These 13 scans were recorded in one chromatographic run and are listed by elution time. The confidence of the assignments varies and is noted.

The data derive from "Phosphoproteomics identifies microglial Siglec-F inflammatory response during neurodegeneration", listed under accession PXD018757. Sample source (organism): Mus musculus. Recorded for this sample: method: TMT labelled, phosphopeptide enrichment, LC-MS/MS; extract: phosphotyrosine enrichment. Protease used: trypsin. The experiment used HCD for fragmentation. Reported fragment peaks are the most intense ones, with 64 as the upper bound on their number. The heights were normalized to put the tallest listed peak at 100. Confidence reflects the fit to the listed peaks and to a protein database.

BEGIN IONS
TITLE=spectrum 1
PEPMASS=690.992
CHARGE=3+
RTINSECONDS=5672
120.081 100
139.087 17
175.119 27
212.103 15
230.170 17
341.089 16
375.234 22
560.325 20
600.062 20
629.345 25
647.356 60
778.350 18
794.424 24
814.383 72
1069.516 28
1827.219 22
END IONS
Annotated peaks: no assignments
Leading candidate: no peptide assigned

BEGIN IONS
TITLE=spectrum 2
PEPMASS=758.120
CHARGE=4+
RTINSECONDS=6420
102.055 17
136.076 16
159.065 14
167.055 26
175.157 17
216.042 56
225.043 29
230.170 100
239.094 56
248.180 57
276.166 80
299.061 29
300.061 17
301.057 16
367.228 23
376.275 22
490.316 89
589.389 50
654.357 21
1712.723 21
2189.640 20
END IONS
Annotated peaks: no assignments
Leading candidate: unassigned

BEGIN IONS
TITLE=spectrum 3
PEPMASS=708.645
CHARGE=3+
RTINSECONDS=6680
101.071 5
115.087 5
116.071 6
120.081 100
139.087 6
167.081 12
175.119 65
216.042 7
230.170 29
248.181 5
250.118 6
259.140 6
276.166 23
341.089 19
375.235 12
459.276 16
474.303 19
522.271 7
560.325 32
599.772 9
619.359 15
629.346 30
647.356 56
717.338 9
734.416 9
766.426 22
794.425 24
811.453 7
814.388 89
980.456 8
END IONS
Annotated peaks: no assignments
Leading candidate: not identified

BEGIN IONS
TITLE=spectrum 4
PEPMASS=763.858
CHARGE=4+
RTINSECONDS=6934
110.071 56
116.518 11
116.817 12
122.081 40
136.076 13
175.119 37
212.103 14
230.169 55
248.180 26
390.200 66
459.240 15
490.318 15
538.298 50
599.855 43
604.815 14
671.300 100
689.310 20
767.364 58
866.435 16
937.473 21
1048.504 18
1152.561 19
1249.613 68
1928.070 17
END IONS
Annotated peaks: 175.119 [y1 +R], 538.298 [y4 +SYL], 767.364 [y6 +ND], 866.435 [y7 +V], 937.473 [y8 +A], 1152.561 [y10 +SQ], 1249.613 [y11 +P], 390.200 [b1 +[TMT6plex]-C[Carbamidomethyl]], 689.310 [b4 +PSD], 1048.504 [y9-NH3], 671.300 [b4-H2O], 110.071 [H immonium], 136.076 [Y immonium], 230.169 [cleaved tag]
Leading candidate: [TMT6plex]-C[Carbamidomethyl]PSDPY[Phospho]K[TMT6plex]HS[Phospho]LPSQAVNDSYLR
Certainty: leaning, 80%
Could also be: [TMT6plex]-C[Carbamidomethyl]PS[Phospho]DPY[Phospho]K[TMT6plex]HSLPSQAVNDSYLR [doubtful, 5%]

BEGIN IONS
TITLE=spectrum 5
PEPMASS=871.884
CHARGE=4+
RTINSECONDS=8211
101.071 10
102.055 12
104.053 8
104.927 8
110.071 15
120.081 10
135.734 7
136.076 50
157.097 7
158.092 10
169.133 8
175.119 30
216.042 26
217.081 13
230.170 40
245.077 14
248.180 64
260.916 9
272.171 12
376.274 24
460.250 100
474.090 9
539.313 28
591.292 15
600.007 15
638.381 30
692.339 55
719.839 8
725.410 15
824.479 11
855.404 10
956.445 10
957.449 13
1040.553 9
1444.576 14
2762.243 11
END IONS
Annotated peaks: 175.119 [y1 +R], 460.250 [y4 +PST], 591.292 [y5 +M], 692.339 [y6 +T], 855.404 [y7 +Y], 956.445 [y8 +T], 1444.576 [y12], 539.313 [b3 +[TMT6plex]-THA], 638.381 [b4 +V], 725.410 [b5 +S], 824.479 [b6 +V], 1040.553 [b8 +SE], 158.092 [y1-NH3], 217.081 [internal SE], 245.077 [internal DE], 474.090 [internal DDY[Phospho]], 102.055 [E immonium], 104.053 [M immonium], 110.071 [H immonium], 136.076 [Y immonium], 216.042 [Y(ph) immonium], 230.170 [cleaved tag]
Leading candidate: [TMT6plex]-THAVSVSETDDY[Phospho]AEIIDEEDTYTMPSTR
Certainty: tentative, 50%
Could also be: [TMT6plex]-THAVSVSET[Phospho]DDYAEIIDEEDTYTMPSTR [doubtful, 35%]; something else [doubtful, 15%]

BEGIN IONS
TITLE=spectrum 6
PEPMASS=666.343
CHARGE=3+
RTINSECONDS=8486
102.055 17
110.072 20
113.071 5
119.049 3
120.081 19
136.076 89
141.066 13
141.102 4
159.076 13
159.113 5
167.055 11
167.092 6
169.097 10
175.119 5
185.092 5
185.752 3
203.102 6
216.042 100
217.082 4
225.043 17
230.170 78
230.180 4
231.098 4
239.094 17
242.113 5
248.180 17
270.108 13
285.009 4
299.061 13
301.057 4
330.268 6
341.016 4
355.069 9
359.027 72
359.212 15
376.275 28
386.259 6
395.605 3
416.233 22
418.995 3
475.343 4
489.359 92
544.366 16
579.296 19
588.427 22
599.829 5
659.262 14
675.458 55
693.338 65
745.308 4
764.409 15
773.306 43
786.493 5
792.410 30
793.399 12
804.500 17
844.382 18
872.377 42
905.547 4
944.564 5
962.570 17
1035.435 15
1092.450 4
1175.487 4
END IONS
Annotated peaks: 489.359 [y2 +K[TMT6plex]I], 588.427 [y3 +V], 675.458 [y4 +S], 804.500 [y5 +E], 905.547 [y6 +T], 962.570 [y7 +G], 359.212 [b1 +[TMT6plex]-E], 416.233 [b2 +G], 659.262 [b3 +Y[Phospho]], 773.306 [b4 +N], 872.377 [b5 +V], 1035.435 [b6 +Y], 1092.450 [b7 +G], 786.493 [y5-H2O], 944.564 [y7-H2O], 1175.487 [b8-H2O], 745.308 [a4], 844.382 [a5], 544.366 [internal SVK[TMT6plex]], 102.055 [E immonium], 136.076 [Y immonium], 216.042 [Y(ph) immonium], 230.170 [cleaved tag]
Leading candidate: [TMT6plex]-EGY[Phospho]NVYGTESVK[TMT6plex]I
Certainty: leaning, 75%
Could also be: [TMT6plex]-EGYNVY[Phospho]GTESVK[TMT6plex]I [doubtful, 25%]

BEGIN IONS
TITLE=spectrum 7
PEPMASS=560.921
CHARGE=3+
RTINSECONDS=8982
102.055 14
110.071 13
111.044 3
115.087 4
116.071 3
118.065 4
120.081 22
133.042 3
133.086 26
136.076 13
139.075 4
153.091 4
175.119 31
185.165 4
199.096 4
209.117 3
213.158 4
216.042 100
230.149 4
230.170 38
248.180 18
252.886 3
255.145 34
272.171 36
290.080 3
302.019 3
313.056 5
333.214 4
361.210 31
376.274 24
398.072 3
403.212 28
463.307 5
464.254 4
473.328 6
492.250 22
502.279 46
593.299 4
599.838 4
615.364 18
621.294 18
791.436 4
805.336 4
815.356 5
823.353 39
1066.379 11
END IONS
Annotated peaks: 175.119 [y1 +R], 272.171 [y2 +P], 403.212 [y3 +M], 502.279 [y4 +V], 615.364 [y5 +I], 361.210 [b1 +[TMT6plex]-M], 492.250 [b2 +M], 621.294 [b3 +E], 823.353 [b5 +SD], 1066.379 [b6 +Y[Phospho]], 255.145 [y2-NH3], 805.336 [b5-H2O], 333.214 [a1], 464.254 [a2], 593.299 [a3], 185.165 [internal IV-CO], 213.158 [internal IV], 102.055 [E immonium], 136.076 [Y immonium], 216.042 [Y(ph) immonium], 230.170 [cleaved tag]
Leading candidate: [TMT6plex]-MMESDY[Phospho]IVMPR
Certainty: confident, 98%
Mods: a TMT 6/10/11-plex tag on the N-terminus and phosphorylation on Y6
Theoretical neutral mass: 1679.7325 Da
Cleavages seen: 9 of 10

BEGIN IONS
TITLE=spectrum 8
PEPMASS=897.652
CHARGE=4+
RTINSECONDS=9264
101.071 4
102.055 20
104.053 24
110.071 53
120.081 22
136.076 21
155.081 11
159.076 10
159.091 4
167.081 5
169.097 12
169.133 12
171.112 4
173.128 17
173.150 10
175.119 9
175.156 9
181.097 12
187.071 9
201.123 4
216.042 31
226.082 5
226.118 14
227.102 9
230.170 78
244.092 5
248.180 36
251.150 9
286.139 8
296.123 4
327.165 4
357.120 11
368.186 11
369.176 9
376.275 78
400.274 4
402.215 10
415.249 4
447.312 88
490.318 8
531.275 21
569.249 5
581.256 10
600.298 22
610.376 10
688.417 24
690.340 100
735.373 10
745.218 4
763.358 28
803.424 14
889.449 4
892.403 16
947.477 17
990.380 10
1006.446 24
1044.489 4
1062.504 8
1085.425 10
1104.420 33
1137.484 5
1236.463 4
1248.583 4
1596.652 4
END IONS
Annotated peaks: 376.275 [y1 +K[TMT6plex]], 447.312 [y2 +A], 690.340 [y3 +Y[Phospho]], 803.424 [y4 +L], 402.215 [y4²⁺], 947.477 [y6 +GS], 1062.504 [y7 +D], 531.275 [b2 +[TMT6plex]-WD], 990.380 [b5 +S[Phospho]YE], 1104.420 [b6 +N], 1044.489 [y7-H2O], 600.298 [b3-H3PO4], 763.358 [b4-H3PO4], 892.403 [b5-H3PO4], 1006.446 [b6-H3PO4], 1137.484 [b7-H3PO4], 1596.652 [b12-H3PO4], 155.081 [internal GP], 159.076 [internal SA], 173.128 [internal SL-CO], 187.071 [internal AD], 201.123 [internal SL], 226.082 [internal EN-H2O], 244.092 [internal EN], 251.150 [internal LH], 286.139 [internal GEV], 357.120 [internal LY[Phospho]], 369.176 [internal GPVD], 101.071 [Q immonium], 102.055 [E immonium], 104.053 [M immonium], 110.071 [H immonium], 136.076 [Y immonium], 159.091 [W immonium], 216.042 [Y(ph) immonium], 230.170 [cleaved tag]
Leading candidate: [TMT6plex]-WDS[Phospho]YENMSADGEVLHTQGPVDGSLY[Phospho]AK[TMT6plex]
Certainty: confident, 99%
Mods: a TMT 6/10/11-plex tag on the N-terminus, phosphorylation on S3, phosphorylation on Y25 and a TMT 6/10/11-plex tag on K27
Theoretical neutral mass: 3586.5770 Da
Cleavages seen: 9 of 26

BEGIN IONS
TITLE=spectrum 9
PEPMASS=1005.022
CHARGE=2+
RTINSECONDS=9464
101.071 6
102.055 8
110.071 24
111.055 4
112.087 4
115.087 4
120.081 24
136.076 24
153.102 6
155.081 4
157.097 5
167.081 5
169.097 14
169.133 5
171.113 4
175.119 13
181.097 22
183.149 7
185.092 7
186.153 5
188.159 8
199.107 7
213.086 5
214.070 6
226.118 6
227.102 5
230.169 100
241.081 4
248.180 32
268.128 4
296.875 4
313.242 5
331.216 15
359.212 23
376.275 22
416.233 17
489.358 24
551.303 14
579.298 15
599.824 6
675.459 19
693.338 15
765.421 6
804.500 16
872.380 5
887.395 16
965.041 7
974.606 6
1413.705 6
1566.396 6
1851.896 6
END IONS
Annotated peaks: 489.358 [y2 +K[TMT6plex]I], 675.459 [y4 +SV], 804.500 [y5 +E], 974.606 [y7 +GI], 359.212 [b1 +[TMT6plex]-E], 416.233 [b2 +G], 579.298 [b3 +Y], 693.338 [b4 +N], 331.216 [a1], 551.303 [a3], 102.055 [E immonium], 136.076 [Y immonium], 230.169 [cleaved tag]
Leading candidate: [TMT6plex]-EGYNVY[Phospho]GIESVK[TMT6plex]I
Certainty: confident, 99%
Mods: a TMT 6/10/11-plex tag on the N-terminus, phosphorylation on Y6 and a TMT 6/10/11-plex tag on K12
Theoretical neutral mass: 2008.0324 Da
Cleavages seen: 8 of 12

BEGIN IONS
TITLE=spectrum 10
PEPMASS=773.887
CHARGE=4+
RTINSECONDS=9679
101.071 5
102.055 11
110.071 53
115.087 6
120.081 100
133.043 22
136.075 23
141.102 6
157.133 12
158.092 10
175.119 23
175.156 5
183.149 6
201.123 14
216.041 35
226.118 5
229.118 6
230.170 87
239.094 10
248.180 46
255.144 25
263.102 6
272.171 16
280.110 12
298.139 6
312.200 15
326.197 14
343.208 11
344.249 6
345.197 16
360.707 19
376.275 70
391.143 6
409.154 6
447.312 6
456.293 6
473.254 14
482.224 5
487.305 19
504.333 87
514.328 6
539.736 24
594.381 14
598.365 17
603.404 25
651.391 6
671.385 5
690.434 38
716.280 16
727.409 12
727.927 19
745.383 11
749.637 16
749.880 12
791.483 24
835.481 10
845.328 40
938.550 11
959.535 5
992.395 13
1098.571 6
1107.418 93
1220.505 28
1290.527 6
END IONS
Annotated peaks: 175.119 [y1 +R], 272.171 [y2 +P], 343.208 [y3 +A], 456.293 [y4 +L], 598.365 [y6 +AA], 727.409 [y7 +E], 671.385 [y10²⁺ +QK[TMT6plex]E], 727.927 [y11²⁺ +L], 514.328 [b2 +[TMT6plex]-RQ], 651.391 [b3 +H], 326.197 [b3²⁺], 158.092 [y1-NH3], 255.144 [y2-NH3], 360.707 [b4-H3PO4²⁺], 482.224 [b5-H3PO4²⁺], 539.736 [b6-H3PO4²⁺], 101.071 [Q immonium], 102.055 [E immonium], 110.071 [H immonium], 120.081 [F immonium], 136.075 [Y immonium], 216.041 [Y(ph) immonium], 230.170 [cleaved tag]
Leading candidate: [TMT6plex]-RQHS[Phospho]Y[Phospho]DTFVDLQK[TMT6plex]EEAALAPR
Certainty: confident, 99%
Mods: a TMT 6/10/11-plex tag on the N-terminus, phosphorylation on S4, phosphorylation on Y5 and a TMT 6/10/11-plex tag on K13
Theoretical neutral mass: 3091.4935 Da
Cleavages seen: 10 of 20

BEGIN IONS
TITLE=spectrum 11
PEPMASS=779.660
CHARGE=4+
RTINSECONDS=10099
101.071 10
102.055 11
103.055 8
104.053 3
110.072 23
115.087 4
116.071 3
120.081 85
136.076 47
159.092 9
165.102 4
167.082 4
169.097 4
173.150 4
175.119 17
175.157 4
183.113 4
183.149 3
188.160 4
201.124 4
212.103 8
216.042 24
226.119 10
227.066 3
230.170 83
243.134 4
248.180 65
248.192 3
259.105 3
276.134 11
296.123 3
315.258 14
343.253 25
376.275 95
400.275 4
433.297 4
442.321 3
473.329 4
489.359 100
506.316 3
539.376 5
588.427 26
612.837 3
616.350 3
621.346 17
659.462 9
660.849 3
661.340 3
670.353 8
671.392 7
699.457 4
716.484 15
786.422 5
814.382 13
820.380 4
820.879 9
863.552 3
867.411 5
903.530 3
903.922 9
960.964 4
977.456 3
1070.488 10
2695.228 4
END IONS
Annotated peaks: 376.275 [y1 +K[TMT6plex]], 489.359 [y2 +L], 588.427 [y3 +V], 716.484 [y4 +Q], 863.552 [y5 +F], 343.253 [b1 +[TMT6plex]-I], 506.316 [b2 +Y], 621.346 [b3 +D], 867.411 [b5 +MD], 612.837 [b6²⁺ +K[TMT6plex]], 670.353 [b7²⁺ +D], 820.380 [b9²⁺ +GY[Phospho]], 977.456 [b12²⁺ +ISN], 1070.488 [b14²⁺ +GE], 699.457 [y4-NH3], 661.340 [b7-H2O²⁺], 315.258 [a1], 183.113 [internal IS-H2O], 201.124 [internal IS], 243.134 [internal EL], 259.105 [internal SNG], 276.134 [internal FQ], 101.071 [Q immonium], 102.055 [E immonium], 104.053 [M immonium], 120.081 [F immonium], 136.076 [Y immonium], 216.042 [Y(ph) immonium], 230.170 [cleaved tag]
Leading candidate: [TMT6plex]-IYDMDK[TMT6plex]DGY[Phospho]ISNGELFQVLK[TMT6plex]
Certainty: confident, 98%
Mods: a TMT 6/10/11-plex tag on the N-terminus, a TMT 6/10/11-plex tag on K6, phosphorylation on Y9 and a TMT 6/10/11-plex tag on K20
Theoretical neutral mass: 3114.5957 Da
Cleavages seen: 14 of 19

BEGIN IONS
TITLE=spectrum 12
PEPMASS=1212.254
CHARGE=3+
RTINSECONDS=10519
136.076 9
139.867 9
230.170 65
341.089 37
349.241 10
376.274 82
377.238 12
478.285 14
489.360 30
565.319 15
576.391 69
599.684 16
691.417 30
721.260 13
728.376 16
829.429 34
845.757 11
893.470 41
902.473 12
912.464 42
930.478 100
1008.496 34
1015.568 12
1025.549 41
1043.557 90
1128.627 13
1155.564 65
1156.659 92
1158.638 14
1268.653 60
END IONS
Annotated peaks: 376.274 [y1 +K[TMT6plex]], 489.360 [y2 +I], 576.391 [y3 +S], 691.417 [y4 +D], 893.470 [y6 +SD], 1008.496 [y7 +D], 1155.564 [y8 +F], 1268.653 [y9 +L], 377.238 [b1 +[TMT6plex]-F], 478.285 [b2 +T], 565.319 [b3 +S], 728.376 [b4 +Y], 829.429 [b5 +T], 930.478 [b6 +T], 1043.557 [b7 +I], 1156.659 [b8 +L], 912.464 [b6-H2O], 1025.549 [b7-H2O], 349.241 [a1], 1015.568 [a7], 136.076 [Y immonium], 230.170 [cleaved tag]
Leading candidate: [TMT6plex]-FTSYTTILPEDGGPYTNS[Phospho]ILFDSDDSIK[TMT6plex]
Certainty: doubtful, 35%
Could also be: [TMT6plex]-FTSYTTILPEDGGPY[Phospho]TNSILFDSDDSIK[TMT6plex] [doubtful, 35%]; [TMT6plex]-FTSYTTILPEDGGPYT[Phospho]NSILFDSDDSIK[TMT6plex] [doubtful, 25%]

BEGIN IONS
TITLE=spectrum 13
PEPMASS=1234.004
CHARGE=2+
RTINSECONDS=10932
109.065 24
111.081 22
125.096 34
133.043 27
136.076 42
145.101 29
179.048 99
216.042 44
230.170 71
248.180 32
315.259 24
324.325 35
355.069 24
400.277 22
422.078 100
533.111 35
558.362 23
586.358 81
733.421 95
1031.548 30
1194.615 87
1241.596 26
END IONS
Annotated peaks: 179.048 [y1 +C[Carbamidomethyl]], 422.078 [y2 +Y[Phospho]], 400.277 [b2 +[TMT6plex]-IG], 586.358 [b3 +W], 733.421 [b4 +F], 1031.548 [b7 +PSN], 1194.615 [b8 +Y], 533.111 [y3-H2O], 315.259 [a1], 558.362 [a3], 133.043 [C(cam) immonium], 136.076 [Y immonium], 216.042 [Y(ph) immonium], 230.170 [cleaved tag]
Leading candidate: [TMT6plex]-IGWFPSNYVEEDYSEY[Phospho]C[Carbamidomethyl]
Certainty: fairly confident, 90%
Mods: a TMT 6/10/11-plex tag on the N-terminus, phosphorylation on Y16 and carbamidomethylation on C17
Theoretical neutral mass: 2465.9966 Da
Cleavages seen: 7 of 16